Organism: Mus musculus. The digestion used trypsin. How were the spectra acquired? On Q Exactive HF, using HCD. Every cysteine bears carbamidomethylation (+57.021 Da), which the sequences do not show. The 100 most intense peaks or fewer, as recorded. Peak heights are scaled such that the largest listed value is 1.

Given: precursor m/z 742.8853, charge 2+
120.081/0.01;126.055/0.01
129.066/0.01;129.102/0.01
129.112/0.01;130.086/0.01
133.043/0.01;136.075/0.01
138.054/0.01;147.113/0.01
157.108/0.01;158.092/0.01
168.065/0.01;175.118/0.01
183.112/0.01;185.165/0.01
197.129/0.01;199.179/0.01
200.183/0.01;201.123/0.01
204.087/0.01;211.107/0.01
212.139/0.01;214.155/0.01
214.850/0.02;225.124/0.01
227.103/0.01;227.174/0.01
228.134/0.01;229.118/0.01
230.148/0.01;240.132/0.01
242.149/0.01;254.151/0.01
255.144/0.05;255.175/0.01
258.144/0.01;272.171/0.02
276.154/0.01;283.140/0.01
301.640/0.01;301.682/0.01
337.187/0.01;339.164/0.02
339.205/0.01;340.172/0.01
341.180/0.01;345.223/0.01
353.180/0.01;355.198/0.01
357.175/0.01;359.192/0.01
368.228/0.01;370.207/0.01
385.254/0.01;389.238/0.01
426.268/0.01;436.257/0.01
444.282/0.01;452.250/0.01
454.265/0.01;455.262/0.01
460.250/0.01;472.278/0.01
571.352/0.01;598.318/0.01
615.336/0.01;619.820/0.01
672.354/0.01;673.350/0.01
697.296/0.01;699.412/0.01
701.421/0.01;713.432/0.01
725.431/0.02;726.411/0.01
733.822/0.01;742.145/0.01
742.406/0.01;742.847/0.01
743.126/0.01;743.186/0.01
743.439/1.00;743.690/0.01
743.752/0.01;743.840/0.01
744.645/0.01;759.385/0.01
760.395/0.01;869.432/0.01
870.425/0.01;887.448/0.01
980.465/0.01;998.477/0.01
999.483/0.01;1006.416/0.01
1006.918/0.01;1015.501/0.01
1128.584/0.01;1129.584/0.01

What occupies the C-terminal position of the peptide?
Lysine [K].

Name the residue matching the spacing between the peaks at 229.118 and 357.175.
That is a gap of 128.057, so it matches glutamine (Q) (residue mass 128.059).

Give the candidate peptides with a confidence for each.
EVQLQQSGPELEK
Conf.: 0.99
Alternative assignments: -

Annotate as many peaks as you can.
y1-H2O: 129.102
y1-NH3: 130.086
y1: 147.113
a2: 201.123
b2-H2O: 211.107
b2: 229.118
y2-H2O: 258.144
y2: 276.154
b3-H2O: 339.164
b3: 357.175
int. QLQ: 370.207
y3: 389.238
b4-H2O: 452.250
b5: 598.318
y5: 615.336
y11-H2O++: 619.820
y6: 672.354
y7: 759.385
y7 isotope: 760.395
y8-H2O: 869.432
b8: 870.425
y8: 887.448
y9-NH3: 998.477
y9-NH3 isotope: 999.483
y9: 1015.501
y10: 1128.584
y10 isotope: 1129.584

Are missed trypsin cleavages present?
No missed cleavages.

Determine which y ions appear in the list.
y1, y2, y3, y5, y6, y7, y8, y9 and y10.

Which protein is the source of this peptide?
Pterin-mimicking anti-idiotope heavy chain variable region (Q920E8), residues 1 to 13.

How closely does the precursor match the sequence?
The theoretical m/z is 742.8832, which gives an error of +2.8 ppm.